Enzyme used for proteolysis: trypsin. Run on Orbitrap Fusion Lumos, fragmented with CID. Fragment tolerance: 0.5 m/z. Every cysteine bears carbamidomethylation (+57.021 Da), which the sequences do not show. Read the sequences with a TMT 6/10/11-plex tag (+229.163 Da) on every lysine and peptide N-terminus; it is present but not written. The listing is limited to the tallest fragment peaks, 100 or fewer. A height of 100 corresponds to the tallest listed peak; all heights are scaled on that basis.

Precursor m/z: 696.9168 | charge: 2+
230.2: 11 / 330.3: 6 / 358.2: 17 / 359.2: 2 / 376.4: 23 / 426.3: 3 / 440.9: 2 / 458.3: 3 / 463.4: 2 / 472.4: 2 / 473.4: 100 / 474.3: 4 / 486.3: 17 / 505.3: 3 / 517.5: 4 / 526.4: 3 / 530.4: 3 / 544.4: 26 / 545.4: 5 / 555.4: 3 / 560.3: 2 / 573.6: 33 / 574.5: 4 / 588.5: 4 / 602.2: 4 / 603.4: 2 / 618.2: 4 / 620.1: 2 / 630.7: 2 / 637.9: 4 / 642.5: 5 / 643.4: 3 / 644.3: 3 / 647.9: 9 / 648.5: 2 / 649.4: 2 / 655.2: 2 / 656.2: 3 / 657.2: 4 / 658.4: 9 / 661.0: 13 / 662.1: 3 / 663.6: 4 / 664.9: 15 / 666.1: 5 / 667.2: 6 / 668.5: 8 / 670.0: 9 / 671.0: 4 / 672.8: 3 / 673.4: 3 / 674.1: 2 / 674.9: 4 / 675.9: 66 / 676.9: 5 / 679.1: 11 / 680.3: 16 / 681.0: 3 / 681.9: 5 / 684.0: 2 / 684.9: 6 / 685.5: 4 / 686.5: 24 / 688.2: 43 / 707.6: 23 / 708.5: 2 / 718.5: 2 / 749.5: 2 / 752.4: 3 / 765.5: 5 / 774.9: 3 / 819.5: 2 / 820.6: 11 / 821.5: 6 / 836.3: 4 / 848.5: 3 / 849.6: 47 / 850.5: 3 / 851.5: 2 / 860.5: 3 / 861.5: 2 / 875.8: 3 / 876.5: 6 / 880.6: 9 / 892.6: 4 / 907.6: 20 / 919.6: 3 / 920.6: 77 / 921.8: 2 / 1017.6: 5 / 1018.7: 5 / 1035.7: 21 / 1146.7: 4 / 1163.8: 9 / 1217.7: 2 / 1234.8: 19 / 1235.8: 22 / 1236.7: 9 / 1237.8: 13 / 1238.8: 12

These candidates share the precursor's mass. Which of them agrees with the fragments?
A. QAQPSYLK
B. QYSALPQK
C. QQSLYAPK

Answer: C

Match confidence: 99%
Annotated peaks: 376.4 [y(1)] | 473.4 [y(2)] | 544.4 [y(3)] | 707.6 [y(4)] | 820.6 [y(5)] | 907.6 [y(6)] | 1035.7 [y(7)] | 358.2 [b(1)] | 486.3 [b(2)] | 573.6 [b(3)] | 686.5 [b(4)] | 849.6 [b(5)] | 920.6 [b(6)] | 1017.6 [b(7)] | 526.4 [y(3)-H2O] | 555.4 [b(3)-H2O] | 668.5 [b(4)-H2O] | 330.3 [a(1)] | 458.3 [a(2)] | 658.4 [a(4)] | 892.6 [a(6)] | 688.2 [prec-H2O(2+)] | 359.2 [b(1)+i] | 474.3 [y(2)+i] | 574.5 [b(3)+i] | 708.5 [y(4)+i] | 850.5 [b(5)+i] | 921.8 [b(6)+i]